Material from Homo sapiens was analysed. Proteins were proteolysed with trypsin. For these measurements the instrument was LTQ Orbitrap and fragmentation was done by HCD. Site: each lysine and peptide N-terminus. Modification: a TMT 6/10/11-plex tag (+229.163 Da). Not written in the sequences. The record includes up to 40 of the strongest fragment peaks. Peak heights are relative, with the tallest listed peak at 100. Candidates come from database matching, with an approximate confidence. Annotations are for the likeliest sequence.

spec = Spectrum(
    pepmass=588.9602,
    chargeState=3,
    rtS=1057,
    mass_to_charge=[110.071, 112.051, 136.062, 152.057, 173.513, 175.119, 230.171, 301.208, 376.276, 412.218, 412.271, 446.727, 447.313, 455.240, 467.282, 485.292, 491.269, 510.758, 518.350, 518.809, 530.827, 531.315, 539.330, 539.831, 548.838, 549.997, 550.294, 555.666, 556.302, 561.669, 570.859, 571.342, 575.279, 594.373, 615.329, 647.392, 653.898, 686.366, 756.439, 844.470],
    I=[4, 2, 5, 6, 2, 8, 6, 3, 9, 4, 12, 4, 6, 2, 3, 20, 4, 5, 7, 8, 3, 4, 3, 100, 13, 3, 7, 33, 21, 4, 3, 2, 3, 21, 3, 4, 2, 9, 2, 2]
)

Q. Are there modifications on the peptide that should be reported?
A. Yes, namely phosphorylation on S6.

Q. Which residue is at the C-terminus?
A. K (lysine).

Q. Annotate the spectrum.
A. 376.276 = y1, 447.313 = y2, 518.350 = y3, 647.392 = y4, 571.342 = b3, 686.366 = b4, 412.218 = b5^2, 844.470 = y6-H3PO4, 491.269 = y7-H3PO4^2, 446.727 = b6-H3PO4^2, 510.758 = b7-H3PO4^2, 575.279 = b8-H3PO4^2, 556.302 = prec-H3PO4^3, 110.071 = immonium H, 230.171 = tag ion

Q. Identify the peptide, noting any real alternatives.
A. QNVDHS[+79.9663]QEAAK
Posterior probability: 99%
Other contenders: none found